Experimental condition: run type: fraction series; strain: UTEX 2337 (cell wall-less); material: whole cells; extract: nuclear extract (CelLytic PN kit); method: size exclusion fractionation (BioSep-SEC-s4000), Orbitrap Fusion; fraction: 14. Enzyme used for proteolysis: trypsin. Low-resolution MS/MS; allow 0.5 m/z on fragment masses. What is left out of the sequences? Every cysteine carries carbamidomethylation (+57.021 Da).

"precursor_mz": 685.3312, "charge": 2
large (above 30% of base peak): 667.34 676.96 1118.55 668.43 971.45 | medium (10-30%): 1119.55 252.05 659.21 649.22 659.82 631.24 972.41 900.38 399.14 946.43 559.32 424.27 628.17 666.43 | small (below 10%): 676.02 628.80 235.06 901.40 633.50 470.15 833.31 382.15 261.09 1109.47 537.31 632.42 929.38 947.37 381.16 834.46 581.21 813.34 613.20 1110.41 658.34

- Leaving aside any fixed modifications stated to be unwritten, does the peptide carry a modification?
  No reportable modification.

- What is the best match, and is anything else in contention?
  NHFASEFIYNK
Confidence: 99%
Other possibilities: none close

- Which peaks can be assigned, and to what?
  y2 = 261.09, y3 = 424.27, y4 = 537.31, y6 = 813.34, y7 = 900.38, y8 = 971.45, y9 = 1118.55, y10++ = 628.17, b2 = 252.05, b3 = 399.14, b4 = 470.15, b7 = 833.31, b8 = 946.43, b9 = 1109.47, y5-NH3 = 667.34, b2-NH3 = 235.06, b3-H2O = 381.16, b3-NH3 = 382.15, b8-NH3 = 929.38, a6 = 658.34, y5-NH3 isotope = 668.43, y7 isotope = 901.40, b8 isotope = 947.37, y8 isotope = 972.41, b9 isotope = 1110.41, y9 isotope = 1119.55

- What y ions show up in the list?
  y2, y3, y4, y6, y7, y8, y9 and y10.

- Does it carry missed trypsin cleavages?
  Zero missed sites.